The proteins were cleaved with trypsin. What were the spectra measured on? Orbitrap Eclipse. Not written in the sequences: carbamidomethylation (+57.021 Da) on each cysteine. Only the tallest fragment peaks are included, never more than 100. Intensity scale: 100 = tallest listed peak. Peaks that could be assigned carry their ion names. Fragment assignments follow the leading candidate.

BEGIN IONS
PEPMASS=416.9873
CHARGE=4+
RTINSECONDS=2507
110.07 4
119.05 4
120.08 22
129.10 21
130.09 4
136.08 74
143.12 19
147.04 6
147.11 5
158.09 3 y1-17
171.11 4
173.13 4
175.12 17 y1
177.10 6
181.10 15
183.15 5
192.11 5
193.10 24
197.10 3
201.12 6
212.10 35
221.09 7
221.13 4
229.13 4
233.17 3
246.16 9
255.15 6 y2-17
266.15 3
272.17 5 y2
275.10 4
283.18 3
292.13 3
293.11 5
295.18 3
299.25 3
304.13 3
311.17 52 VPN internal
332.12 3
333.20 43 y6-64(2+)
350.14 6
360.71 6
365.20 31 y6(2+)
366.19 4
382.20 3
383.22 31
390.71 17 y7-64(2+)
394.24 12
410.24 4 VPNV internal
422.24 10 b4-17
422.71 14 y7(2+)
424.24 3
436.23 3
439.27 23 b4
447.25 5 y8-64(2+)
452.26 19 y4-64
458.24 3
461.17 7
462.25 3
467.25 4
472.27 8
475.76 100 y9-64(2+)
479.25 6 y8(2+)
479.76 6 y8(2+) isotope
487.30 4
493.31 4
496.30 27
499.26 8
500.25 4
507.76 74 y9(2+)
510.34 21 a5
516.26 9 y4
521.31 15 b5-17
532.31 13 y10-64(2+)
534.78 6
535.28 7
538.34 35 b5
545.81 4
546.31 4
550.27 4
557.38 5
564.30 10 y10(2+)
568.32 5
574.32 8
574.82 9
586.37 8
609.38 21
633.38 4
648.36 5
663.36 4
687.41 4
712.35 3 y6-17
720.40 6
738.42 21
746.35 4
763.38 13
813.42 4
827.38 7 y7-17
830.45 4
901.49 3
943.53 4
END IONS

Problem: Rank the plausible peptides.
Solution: KVPNVIGLDGRPM(+15.99)PR (prob. 0.99)

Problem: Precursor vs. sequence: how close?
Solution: Expected m/z 416.9871; deviation +0.5 ppm.

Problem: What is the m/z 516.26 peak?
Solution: m/z 516.26 is y4: the last 4 residues (PMPR), charge 1+.